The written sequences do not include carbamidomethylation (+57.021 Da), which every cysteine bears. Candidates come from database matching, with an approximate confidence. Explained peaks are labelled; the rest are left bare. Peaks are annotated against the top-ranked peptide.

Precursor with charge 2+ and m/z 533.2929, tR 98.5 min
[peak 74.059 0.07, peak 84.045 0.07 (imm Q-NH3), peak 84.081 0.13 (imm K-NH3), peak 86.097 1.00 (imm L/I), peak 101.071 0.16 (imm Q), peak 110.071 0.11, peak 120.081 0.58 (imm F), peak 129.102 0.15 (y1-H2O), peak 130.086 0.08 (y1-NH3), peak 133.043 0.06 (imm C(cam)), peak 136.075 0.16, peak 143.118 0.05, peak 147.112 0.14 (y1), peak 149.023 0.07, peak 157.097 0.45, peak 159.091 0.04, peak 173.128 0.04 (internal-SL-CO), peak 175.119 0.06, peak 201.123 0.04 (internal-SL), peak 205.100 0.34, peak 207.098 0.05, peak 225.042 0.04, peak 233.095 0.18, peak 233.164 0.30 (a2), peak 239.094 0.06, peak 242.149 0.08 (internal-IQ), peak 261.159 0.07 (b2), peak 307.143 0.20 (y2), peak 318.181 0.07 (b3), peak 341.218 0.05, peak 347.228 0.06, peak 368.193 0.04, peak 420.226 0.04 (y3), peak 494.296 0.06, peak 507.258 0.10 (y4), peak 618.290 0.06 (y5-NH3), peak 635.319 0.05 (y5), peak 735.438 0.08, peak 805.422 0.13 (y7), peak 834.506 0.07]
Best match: LFGIQSLCK (99%)
Modified residues: only the fixed ones | Chemical formula: C48H80N12O13S | Calculated monoisotopic mass: 1064.5689 Da | Mass error: +2.2 ppm | Matched intensity: 63% | Protein: GrpE protein homolog (A0A3Q0KGT2) | Organism: Schistosoma mansoni | Precursor neutral mass: 1064.571 Da | Order not shown by the fragments: L1-F2

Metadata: Derived from Schistosoma mansoni. Sample details: material: male head; time: adult, 45 days after mouse infection; sex: male. The digestion used trypsin.